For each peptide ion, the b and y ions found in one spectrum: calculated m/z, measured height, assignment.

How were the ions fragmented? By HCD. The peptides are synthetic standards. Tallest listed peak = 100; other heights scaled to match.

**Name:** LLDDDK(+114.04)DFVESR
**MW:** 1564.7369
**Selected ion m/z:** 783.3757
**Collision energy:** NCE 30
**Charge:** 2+
Peak m/z	INTENSITY	assignment
175.119	14	y1
227.175	42	b2
262.151	62	y2
342.202	18	b3
391.194	71	y3
457.229	8	b4
490.262	41	y4
497.751	8	y7^2
555.265	13	y8^2
572.256	7	b5
612.778	14	y9^2
637.330	68	y5
670.292	53	y10^2
726.834	60	y11^2
752.357	100	y6
814.394	6	b6
929.421	7	b7
994.495	44	y7
1076.490	4	b8
1109.522	33	y8
1175.558	5	b9
1224.549	37	y9
1339.576	93	y10
1452.660	7	y11

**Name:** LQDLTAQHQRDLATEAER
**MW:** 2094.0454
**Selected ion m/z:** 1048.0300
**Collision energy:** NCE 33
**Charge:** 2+
Peak m/z	INTENSITY	assignment
175.119	37	y1
242.150	5	b2
304.162	2	y2
357.177	14	b3
375.199	20	y3
470.261	1	b4
504.241	3	y4
571.309	1	b5
605.289	4	y5
653.829	2	b11^2
663.331	5	y11^2
676.326	4	y6
710.371	3	b12^2
727.361	5	y12^2
745.889	5	b13^2
762.879	6	y13^2
770.404	1	b7
789.410	34	y7
813.403	4	y14^2
860.934	10	b15^2
869.945	100	y15^2
896.453	5	b16^2
904.437	8	y8
907.463	4	b8
927.459	11	y16^2
960.974	5	b17^2
991.488	2	y17^2
1035.522	3	b9
1060.538	1	y9
1191.623	2	b10
1306.650	24	b11
1490.771	3	b13
1720.861	8	b15
1791.898	2	b16
1920.941	10	b17

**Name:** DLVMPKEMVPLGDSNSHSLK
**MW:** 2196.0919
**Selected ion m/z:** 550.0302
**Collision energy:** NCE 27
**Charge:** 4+
Peak m/z	INTENSITY	assignment
147.113	10	y1
229.118	22	b2
260.197	4	y2
328.187	14	b3
347.229	3	y3
385.532	58	y11^3
386.701	3	y7^2
407.212	2	b7^2
444.215	3	y8^2
459.227	2	b4
472.725	18	y9^2
529.267	14	y10^2
547.947	3	y15^3
571.320	3	y5
577.794	100	y11^2
580.298	21	y16^3
623.978	10	y17^3
627.328	4	y12^2
657.001	16	y18^3
685.363	3	y6
757.369	2	y14^2
772.395	5	y7
813.417	11	b7
869.943	10	y16^2
887.422	5	y8
944.458	59	b8
1043.526	10	b9
1057.527	7	y10
1154.580	5	y11